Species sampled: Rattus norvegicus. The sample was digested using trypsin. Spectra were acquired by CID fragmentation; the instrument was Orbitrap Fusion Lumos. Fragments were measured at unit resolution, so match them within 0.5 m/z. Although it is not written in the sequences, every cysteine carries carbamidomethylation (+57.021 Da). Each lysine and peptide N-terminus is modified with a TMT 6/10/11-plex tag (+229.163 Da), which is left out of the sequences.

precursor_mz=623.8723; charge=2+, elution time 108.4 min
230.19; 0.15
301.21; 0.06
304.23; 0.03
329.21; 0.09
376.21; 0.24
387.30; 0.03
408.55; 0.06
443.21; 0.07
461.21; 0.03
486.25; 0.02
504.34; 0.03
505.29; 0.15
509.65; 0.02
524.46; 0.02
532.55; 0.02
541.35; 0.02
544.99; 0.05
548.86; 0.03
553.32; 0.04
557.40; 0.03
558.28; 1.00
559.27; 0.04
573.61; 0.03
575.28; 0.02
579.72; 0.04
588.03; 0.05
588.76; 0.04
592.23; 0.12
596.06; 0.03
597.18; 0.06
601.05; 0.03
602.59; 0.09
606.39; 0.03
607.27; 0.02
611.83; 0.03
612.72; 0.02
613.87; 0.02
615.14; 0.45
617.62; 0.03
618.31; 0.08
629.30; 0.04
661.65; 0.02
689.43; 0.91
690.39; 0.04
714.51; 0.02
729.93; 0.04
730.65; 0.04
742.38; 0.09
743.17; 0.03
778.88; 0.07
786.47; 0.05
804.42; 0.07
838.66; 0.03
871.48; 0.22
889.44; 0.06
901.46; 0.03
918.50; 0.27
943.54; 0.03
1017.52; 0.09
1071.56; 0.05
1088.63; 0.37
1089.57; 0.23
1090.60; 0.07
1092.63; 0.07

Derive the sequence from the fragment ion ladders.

The precursor at m/z 623.8723 with charge 2+ has a neutral mass of 1245.730 Da.

y series read C-terminus first; origin at water plus a proton (19.018):
y1 376.21: +357.19 = K(+229.16)
y2 505.29: +129.08 = E
y3 618.31: +113.02 = L/I
y4 689.43: +71.12 = A
y5 804.42: +114.99 = D
y6 918.50: +114.08 = N
From the last y ion to the whole peptide (MH+): 328.24 = V with the terminal +229.16

The b-ion series, read from the N-terminus, with a start of 1.007 (one proton):
b1 329.21: +328.20 = V with the terminal +229.16
b2 443.21: +114.00 = N
b3 558.28: +115.07 = D
b4 629.30: +71.02 = A
b5 742.38: +113.08 = L/I
b6 871.48: +129.10 = E
Last b ion to whole peptide (MH+, less water): 357.25 = K(+229.16)

Peptide match VNDALEK; calc. mass 1245.733 Da. Note that the steps do not separate L from I.

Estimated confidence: 0.99
Interpreted peaks: 301.21 a1+ | 329.21 b1+ | 376.21 y1+ | 443.21 b2+ | 505.29 y2+ | 541.35 b3-NH3+ | 558.28 b3+ | 559.27 b3+ 13C | 615.14 precursor-H2O++ | 618.31 y3+ | 629.30 b4+ | 689.43 y4+ | 690.39 y4+ 13C | 742.38 b5+ | 786.47 y5-H2O+ | 804.42 y5+ | 871.48 b6+ | 901.46 y6-NH3+ | 918.50 y6+